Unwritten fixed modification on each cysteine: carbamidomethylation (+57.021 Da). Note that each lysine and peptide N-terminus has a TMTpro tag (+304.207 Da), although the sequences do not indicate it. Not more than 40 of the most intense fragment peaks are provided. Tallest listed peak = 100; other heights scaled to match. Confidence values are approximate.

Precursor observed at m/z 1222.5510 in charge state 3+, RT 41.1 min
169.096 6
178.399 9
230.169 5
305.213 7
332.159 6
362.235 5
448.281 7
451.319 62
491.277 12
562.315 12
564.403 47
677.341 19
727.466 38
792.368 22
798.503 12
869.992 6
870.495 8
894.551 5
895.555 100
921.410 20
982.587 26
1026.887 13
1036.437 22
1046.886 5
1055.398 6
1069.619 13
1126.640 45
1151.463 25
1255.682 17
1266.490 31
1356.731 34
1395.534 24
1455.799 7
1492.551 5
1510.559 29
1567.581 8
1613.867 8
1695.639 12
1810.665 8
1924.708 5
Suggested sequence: GEADDEDDDEDGQDNQGTVTEGSSPAYLK [99%]
Modified residues: only the fixed ones
Elemental formula: C137[13C]14H231N35[15N]4O66
Calculated monoisotopic mass: 3664.6269 Da
Precursor error: +1.2 ppm
Bonds covered: 27 of 28
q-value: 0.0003
Residues the ladder does not order: G17-T18
Explained peaks:
169.096	internal PA
305.213	whole tag
332.159	internal PAY
362.235	b1
448.281	y5++
451.319	y1
491.277	b2
562.315	b3
564.403	y2
677.341	b4
727.466	y3
792.368	b5
798.503	y4
895.555	y5
921.410	b6
982.587	y6
1036.437	b7
1069.619	y7
1126.640	y8
1151.463	b8
1255.682	y9
1266.490	b9
1356.731	y10
1395.534	b10
1455.799	y11
1492.551	b11-H2O
1510.559	b11
1567.581	b12
1613.867	y13
1695.639	b13
1810.665	b14
1924.708	b15

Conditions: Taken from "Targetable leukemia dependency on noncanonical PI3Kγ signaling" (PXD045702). This one is from Homo sapiens. Experimental condition: extract: phosphopeptide enrichment (Fe-NTA). The peptides come from proteins digested with trypsin. The measurements used Orbitrap Fusion Lumos as the mass spectrometer and HCD for fragmentation.